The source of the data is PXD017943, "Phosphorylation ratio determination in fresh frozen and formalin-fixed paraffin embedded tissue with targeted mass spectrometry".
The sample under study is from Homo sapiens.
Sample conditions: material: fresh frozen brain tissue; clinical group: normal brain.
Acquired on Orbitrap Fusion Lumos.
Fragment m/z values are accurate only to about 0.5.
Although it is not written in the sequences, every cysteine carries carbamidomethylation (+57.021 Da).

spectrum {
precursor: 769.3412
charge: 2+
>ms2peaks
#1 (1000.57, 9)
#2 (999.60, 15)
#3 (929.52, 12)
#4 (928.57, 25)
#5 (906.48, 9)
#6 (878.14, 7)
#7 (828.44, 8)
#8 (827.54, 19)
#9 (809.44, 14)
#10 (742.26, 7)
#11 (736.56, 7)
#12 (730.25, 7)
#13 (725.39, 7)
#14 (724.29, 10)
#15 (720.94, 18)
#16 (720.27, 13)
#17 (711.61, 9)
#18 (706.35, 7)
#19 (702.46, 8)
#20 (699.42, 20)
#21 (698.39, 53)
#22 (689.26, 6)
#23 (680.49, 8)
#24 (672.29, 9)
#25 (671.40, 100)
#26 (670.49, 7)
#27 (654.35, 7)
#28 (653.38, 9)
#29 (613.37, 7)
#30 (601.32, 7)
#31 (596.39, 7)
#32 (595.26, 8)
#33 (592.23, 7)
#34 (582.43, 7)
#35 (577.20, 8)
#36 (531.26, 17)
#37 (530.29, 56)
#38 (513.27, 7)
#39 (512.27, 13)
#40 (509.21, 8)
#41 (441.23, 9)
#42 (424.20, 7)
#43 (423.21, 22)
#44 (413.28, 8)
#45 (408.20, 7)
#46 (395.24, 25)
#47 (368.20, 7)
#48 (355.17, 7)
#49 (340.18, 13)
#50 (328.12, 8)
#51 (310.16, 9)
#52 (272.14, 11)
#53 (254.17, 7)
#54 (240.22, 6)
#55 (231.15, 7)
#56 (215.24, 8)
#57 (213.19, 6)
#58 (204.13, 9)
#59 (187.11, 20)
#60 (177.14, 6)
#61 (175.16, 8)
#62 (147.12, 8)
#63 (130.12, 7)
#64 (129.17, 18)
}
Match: EES[Phospho]LATEPAPGTQK (99%)
Modifications: phosphorylation on S3
Elemental formula: C61H101N16O28P
Intensity explained: 44%
Cleavages seen: 7 of 13
Order not fixed by the main ion series: E1-L4, P10-Q13
Fragment matches: 129.17 y(1)-18; 147.12 y(1); 231.15 a(2); 328.12 b(3)-98; 408.20 b(3)-18; 441.23 b(4)-98; 512.27 b(5)-98; 530.29 y(5); 531.26 y(5) M+1; 582.43 a(5); 592.23 b(5)-18; 601.32 y(6); 613.37 b(6)-98; 680.49 y(7)-18; 698.39 y(7); 699.42 y(7) M+1; 742.26 b(7)-98; 809.44 y(8)-18; 827.54 y(8); 828.44 y(8) M+1; 928.57 y(9); 929.52 y(9) M+1; 999.60 y(10); 1000.57 y(10) M+1